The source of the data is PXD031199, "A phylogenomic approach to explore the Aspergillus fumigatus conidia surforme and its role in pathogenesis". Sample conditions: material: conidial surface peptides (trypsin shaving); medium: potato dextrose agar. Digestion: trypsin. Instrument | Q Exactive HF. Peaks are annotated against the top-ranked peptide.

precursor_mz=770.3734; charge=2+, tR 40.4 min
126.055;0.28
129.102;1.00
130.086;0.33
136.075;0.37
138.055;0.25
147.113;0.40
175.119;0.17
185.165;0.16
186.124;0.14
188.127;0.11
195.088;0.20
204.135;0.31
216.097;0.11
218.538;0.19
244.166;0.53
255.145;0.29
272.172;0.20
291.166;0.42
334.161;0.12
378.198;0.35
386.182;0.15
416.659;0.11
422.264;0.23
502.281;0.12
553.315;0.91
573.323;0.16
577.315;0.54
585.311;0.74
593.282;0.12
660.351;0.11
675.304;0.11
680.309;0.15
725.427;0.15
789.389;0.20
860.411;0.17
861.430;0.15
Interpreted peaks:
129.102: y(1)-H2O
291.166: y(3)
147.113: y(1)
378.198: y(4)
130.086: y(1)-NH3
204.135: y(2)
789.389: b(7)
860.411: b(8)
573.323: b(5)
386.182: b(3)-NH3
680.309: y(7)
186.124: y(2)-H2O
593.282: y(6)
502.281: b(4)
660.351: b(6)
Proposed sequence: [Formyl]-FRAVASEASSQSSGK (moderate, 80%)
Precursor neutral mass: 1538.732 Da